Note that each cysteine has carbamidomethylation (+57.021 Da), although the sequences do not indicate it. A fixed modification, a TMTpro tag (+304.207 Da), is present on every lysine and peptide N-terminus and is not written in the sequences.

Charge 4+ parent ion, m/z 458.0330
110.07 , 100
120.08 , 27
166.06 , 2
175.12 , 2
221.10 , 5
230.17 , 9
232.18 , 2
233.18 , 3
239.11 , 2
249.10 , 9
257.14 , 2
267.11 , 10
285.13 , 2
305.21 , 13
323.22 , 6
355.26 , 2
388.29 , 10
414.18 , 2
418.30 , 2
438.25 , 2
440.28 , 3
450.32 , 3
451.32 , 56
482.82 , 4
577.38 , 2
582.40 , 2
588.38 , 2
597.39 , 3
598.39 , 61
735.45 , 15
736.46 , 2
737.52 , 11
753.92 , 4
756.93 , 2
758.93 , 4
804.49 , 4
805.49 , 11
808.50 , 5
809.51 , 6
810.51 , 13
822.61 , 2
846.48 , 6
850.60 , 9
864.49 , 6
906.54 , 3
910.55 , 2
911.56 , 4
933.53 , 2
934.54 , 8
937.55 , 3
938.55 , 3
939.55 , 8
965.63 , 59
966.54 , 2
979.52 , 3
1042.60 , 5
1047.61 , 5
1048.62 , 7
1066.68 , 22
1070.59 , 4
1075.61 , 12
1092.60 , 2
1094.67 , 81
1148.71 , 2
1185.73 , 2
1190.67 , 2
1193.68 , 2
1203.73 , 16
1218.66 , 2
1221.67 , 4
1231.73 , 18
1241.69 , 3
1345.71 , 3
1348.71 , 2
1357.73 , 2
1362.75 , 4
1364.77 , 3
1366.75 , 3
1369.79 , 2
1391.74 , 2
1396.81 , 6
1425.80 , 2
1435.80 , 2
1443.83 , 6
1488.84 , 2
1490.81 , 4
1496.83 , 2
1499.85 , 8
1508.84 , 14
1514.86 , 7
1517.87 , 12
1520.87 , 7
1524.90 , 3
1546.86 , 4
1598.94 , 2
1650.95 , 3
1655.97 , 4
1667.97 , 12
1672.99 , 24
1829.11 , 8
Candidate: KIDEHFK
Match confidence: 99%
Formula: C66[13C]21H140N14[15N]6O21
Precursor error: +0.0 ppm
Matched intensity: 62%
Cleavages seen: 6 of 6
From protein: Hect domain and RLD 3 (Predicted), isoform CRA_a (Herc3, A6K140)
Protein positions: 444-450
Organism: Rattus norvegicus
Observed mass: 1828.103 Da
Residues whose order the peaks leave open: none
Peak identities: 110.07 is immonium H; 1094.67 is b4; 598.39 is y2; 965.63 is b3; 451.32 is y1; 120.08 is immonium F; 1066.68 is a4; 1231.73 is b5; 1203.73 is a5; 735.45 is y3; 305.21 is intact tag; 737.52 is b1; 267.11 is int. EH; 249.10 is int. EH-H2O; 850.60 is b2; 1829.11 is p; 846.48 is y4-H2O; 864.49 is y4; 979.52 is y5; 1092.60 is y6; 414.18 is int. EHF; 822.61 is a2; 239.11 is int. EH-CO; 257.14 is int. HF-CO; 285.13 is int. HF

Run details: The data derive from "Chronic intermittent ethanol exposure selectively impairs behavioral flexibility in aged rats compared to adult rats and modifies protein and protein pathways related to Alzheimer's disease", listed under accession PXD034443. Taxonomy: Rattus norvegicus. The sample: material: hippocampus; time: young adult (8 weeks old at start); tmt mix: ethanol gavage and water gavage rats; fraction: 9. Digested with trypsin. The spectra were recorded on Q Exactive HF.